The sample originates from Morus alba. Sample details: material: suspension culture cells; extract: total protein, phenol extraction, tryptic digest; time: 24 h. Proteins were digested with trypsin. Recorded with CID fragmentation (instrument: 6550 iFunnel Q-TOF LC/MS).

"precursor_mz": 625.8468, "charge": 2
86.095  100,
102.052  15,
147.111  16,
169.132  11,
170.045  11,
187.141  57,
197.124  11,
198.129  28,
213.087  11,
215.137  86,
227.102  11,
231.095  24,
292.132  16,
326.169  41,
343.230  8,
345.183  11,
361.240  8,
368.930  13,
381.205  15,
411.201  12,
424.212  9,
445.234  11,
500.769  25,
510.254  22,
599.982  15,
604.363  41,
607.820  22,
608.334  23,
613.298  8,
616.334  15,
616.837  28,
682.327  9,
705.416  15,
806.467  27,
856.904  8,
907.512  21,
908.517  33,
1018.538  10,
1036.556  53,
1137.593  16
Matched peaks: 147.11 is y1 | 361.24 is y3 | 604.36 is y6 | 705.42 is y7 | 806.47 is y8 | 907.51 is y9 | 1036.56 is y10 | 1137.59 is y11 | 215.14 is b2 | 445.23 is b4 | 343.23 is y3-H2O | 1018.54 is y10-H2O | 326.17 is b3-H2O | 187.14 is a2 | 616.84 is precursor-H2O++ | 86.10 is Imm-L/I
Best candidate: ITETTTGSVTLK (prob. 99%)
Mods: none | Monoisotopic mass: 1249.6765 Da | Precursor error: +2.0 ppm | Explained intensity: 59% | Cleavages seen: 8 of 11 | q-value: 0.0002 | Protein: argininosuccinate synthase (L484_002180, W9S1K2) | Stretches of unproven order: G7-V9, T10-L11